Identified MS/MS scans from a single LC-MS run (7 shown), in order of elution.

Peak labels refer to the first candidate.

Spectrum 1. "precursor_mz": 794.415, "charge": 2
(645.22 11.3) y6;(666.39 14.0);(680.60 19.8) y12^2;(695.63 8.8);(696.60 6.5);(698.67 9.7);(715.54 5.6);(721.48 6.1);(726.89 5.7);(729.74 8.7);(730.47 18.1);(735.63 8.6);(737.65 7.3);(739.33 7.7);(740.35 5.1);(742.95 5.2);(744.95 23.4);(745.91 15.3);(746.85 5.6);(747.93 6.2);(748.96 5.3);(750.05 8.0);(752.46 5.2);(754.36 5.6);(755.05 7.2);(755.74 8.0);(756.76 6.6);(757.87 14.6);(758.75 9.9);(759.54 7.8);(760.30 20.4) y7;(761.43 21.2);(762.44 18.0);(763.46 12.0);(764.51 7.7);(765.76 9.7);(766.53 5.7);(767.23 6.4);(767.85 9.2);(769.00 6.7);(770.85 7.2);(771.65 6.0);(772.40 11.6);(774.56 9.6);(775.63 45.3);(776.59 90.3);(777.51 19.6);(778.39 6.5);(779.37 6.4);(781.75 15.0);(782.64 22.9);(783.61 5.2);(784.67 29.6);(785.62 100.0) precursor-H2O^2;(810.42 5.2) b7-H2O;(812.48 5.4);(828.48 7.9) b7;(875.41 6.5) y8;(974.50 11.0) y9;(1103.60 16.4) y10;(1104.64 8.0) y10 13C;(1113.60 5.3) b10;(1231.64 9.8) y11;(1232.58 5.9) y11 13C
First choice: EVKKEVDDAVEQAK
Confidence: almost certain

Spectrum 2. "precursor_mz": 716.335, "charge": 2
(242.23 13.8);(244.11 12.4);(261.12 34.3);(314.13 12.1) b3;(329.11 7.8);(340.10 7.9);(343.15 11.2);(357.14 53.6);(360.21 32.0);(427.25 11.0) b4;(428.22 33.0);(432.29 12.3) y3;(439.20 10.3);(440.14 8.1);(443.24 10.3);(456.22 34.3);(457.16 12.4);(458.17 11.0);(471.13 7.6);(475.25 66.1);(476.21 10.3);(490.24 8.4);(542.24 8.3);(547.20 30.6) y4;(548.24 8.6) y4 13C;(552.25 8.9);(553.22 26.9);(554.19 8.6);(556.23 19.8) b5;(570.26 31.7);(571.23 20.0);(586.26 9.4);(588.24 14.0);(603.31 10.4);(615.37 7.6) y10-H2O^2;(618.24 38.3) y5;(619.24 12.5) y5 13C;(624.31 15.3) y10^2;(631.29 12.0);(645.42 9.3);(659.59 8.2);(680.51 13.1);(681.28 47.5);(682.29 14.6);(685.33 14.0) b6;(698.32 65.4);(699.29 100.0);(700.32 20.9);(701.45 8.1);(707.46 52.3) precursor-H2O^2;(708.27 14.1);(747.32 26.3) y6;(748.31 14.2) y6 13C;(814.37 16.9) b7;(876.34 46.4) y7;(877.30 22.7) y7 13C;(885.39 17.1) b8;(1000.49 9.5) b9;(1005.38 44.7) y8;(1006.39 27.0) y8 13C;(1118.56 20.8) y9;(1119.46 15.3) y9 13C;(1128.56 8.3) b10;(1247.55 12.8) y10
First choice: IAELEEEADQER
Confidence: almost certain

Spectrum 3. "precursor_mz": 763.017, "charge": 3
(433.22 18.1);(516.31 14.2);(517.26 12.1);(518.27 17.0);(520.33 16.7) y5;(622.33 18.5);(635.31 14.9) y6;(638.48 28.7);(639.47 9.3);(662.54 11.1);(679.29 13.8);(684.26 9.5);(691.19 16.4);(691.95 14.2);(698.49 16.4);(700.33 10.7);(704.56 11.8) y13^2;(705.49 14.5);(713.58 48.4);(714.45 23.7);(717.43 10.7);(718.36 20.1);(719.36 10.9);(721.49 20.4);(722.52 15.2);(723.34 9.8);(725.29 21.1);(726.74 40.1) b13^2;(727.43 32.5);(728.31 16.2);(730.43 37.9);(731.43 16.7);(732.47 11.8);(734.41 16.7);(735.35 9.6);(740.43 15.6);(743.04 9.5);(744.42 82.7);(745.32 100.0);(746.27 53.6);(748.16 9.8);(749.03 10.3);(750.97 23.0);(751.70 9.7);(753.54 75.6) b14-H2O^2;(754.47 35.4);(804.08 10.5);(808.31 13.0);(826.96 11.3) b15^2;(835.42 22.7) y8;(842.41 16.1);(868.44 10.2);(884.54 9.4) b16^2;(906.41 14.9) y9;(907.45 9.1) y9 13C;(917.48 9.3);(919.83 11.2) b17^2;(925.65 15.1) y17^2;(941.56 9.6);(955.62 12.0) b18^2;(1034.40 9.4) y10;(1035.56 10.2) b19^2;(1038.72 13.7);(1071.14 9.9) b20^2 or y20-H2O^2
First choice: KTHAPMLTDEEQAAEDAAC(+57.02)AK
Confidence: almost certain

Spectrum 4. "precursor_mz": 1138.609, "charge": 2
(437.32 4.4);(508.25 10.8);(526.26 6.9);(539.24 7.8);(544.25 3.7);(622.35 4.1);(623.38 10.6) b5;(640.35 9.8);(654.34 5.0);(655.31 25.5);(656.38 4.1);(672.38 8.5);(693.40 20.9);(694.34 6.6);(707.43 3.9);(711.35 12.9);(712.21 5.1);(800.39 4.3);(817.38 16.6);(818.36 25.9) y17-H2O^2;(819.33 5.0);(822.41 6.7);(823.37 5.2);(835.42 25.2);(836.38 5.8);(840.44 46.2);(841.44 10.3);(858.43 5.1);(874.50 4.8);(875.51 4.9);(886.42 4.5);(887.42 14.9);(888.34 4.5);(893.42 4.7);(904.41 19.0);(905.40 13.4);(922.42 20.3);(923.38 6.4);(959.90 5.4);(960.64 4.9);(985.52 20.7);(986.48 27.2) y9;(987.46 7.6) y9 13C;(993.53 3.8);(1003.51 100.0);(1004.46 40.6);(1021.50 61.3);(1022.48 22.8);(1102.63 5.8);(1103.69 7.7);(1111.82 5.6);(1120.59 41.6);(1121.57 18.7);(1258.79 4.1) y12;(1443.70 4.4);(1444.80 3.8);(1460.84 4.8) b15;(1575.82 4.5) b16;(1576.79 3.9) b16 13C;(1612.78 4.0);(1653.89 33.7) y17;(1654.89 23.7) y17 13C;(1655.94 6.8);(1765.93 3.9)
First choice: IMIHQPLGGASGQAVDIEIQAK
Confidence: highly likely

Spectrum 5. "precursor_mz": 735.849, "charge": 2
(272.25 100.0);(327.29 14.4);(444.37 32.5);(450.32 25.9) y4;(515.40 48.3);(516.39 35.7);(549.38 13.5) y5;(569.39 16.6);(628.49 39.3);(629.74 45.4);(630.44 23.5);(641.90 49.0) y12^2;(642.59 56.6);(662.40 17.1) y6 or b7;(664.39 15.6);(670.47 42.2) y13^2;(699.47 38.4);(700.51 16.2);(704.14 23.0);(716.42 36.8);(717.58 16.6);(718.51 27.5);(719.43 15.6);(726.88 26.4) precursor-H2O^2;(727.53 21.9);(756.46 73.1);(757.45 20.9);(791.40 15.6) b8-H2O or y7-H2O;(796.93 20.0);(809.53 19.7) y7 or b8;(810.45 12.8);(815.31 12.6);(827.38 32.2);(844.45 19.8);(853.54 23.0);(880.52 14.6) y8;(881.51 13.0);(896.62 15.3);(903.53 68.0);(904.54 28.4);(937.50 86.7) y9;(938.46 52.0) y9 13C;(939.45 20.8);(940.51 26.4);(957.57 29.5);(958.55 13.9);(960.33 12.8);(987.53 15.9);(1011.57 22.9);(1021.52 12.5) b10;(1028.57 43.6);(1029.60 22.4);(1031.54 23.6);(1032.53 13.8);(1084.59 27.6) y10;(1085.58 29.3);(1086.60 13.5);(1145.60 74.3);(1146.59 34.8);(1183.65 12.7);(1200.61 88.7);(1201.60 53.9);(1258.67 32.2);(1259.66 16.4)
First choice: MGPTFGAM(+15.99)IVSGMR
Confidence: almost certain

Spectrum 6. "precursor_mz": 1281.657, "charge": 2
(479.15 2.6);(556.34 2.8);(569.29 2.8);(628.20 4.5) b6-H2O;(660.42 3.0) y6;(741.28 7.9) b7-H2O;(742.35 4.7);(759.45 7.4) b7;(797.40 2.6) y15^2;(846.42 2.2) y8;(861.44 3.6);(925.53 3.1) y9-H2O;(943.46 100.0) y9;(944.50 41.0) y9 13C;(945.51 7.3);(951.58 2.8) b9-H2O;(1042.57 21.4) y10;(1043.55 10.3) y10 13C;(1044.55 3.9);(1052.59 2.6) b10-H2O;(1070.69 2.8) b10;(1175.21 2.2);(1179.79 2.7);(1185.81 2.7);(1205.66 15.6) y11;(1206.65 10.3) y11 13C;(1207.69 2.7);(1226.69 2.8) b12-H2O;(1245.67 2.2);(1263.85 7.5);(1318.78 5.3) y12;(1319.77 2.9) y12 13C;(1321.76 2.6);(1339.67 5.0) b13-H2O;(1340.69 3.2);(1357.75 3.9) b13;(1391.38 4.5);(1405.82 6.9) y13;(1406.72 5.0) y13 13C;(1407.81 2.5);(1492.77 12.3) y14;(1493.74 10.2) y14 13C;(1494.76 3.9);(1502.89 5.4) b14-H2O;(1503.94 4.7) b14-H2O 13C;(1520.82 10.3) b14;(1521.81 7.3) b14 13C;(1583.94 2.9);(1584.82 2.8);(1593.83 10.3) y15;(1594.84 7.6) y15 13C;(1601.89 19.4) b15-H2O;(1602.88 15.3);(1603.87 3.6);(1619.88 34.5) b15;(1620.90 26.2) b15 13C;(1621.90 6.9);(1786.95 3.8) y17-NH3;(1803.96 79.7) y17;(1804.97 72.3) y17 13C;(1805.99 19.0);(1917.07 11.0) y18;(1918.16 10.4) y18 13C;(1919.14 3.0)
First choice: EGQSIMLPLTSSLYVPGEVADVEK
Confidence: highly likely

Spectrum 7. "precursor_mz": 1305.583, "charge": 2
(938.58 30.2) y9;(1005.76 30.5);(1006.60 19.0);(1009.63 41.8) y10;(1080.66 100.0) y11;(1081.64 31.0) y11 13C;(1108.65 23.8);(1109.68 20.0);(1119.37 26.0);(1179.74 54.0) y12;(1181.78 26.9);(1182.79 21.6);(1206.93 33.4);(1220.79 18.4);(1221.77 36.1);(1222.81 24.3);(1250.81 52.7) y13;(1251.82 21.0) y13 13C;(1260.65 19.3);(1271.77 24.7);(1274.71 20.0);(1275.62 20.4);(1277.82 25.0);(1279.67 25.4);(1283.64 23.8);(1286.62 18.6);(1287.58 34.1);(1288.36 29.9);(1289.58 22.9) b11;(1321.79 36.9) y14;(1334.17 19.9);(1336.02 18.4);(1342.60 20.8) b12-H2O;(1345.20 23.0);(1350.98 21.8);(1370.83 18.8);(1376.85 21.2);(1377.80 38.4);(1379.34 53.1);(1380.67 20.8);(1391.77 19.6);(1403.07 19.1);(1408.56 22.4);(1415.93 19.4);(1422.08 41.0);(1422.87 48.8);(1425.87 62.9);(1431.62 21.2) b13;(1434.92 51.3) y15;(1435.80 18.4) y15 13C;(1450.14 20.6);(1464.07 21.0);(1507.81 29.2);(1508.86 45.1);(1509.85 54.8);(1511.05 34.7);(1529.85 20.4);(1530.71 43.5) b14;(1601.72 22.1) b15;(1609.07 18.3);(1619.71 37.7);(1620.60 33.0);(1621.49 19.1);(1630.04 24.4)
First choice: WDDDDDADEVLAAVAAAQGQGLEVH
Confidence: highly likely

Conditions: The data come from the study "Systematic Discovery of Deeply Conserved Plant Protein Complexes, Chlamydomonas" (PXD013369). This one is from Chlamydomonas reinhardtii. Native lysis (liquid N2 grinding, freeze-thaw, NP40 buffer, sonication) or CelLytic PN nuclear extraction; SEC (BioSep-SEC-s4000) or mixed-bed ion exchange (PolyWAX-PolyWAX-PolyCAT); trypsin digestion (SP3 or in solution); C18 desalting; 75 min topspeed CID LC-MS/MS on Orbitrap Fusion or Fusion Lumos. Experimental condition: run type: fraction series; material: whole cells; fraction: 50. Cleavage enzyme: trypsin. The peptide ions were fragmented by CID. Low-resolution MS/MS; allow 0.5 m/z on fragment masses.